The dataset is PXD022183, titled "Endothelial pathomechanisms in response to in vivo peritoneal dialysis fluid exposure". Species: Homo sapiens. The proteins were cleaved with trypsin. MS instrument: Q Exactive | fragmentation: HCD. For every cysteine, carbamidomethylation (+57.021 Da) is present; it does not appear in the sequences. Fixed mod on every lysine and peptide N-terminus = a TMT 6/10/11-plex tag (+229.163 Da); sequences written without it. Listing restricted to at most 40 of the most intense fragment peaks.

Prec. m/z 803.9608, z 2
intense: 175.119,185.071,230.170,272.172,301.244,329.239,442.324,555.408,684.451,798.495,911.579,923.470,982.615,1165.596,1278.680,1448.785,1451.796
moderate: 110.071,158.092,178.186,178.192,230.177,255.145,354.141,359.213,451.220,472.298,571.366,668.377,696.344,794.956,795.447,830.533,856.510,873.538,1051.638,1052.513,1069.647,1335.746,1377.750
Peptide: VILENIASHEPR
Estimated probability: 99%
Alternatives: n/a
Chemical formula: C68[13C]4H120N19[15N]O21
Calculated mass: 1605.9041 Da
Intensity explained: 69%
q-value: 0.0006
Organism: Homo sapiens
Precursor neutral mass: 1605.907 Da
Order taken from the database: H9-E10
Labelled peaks:
ion	m/z
immonium H	110.071
y1-NH3	158.092
y1	175.119
intact tag	230.170
y2-NH3	255.145
y2	272.172
a1	301.244
b1	329.239
int SHE	354.141
b2	442.324
b3	555.408
b10^2+	668.377
b4	684.451
y6	696.344
precursor-H2O^2+	794.956
precursor-NH3^2+	795.447
b5	798.495
b6	911.579
y8	923.470
b7	982.615
b8-H2O	1051.638
y9	1052.513
b8	1069.647
y10	1165.596
y11	1278.680
b10	1335.746